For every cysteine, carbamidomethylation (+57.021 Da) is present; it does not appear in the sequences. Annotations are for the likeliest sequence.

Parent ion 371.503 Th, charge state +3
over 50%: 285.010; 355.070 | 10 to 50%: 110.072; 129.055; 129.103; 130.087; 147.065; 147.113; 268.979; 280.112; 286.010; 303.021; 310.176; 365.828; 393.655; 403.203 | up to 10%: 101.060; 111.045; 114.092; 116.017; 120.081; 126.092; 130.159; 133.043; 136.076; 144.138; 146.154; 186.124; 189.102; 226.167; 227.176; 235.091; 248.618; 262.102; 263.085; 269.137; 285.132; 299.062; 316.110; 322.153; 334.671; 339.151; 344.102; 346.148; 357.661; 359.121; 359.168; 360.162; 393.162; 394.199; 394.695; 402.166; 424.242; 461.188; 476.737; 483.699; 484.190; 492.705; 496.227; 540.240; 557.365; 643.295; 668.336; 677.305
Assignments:
110.072: Imm-H
120.081: Imm-F
129.103: y1-H2O
130.087: y1-NH3
133.043: a1
136.076: Imm-Y
147.113: y1
269.137: y6+++
280.112: a2
310.176: y2
334.671: y5++
359.168: int. SRD
365.828: prec-NH3+++
393.162: b6-H2O++
393.655: b6-NH3++
394.199: y6-H2O++
402.166: b6++
403.203: y6++
476.737: y7++
483.699: b7++
496.227: int. HSRD
668.336: y5
Proposed peptide: CFHSRDYK (confidence 98%)
Protein match: Flavin-containing monooxygenase 3 (FMO3, P31513)
Residues: 170-177
Neutral mass: 1111.487 Da
Residues whose order the peaks leave open: S4-D6

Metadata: Material from Homo sapiens was analysed. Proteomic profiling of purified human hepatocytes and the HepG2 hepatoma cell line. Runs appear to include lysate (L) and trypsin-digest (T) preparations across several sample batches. Recorded for this sample: method: Q Exactive, LC-MS/MS. Peptides were generated by digestion with trypsin. Acquired with HCD fragmentation.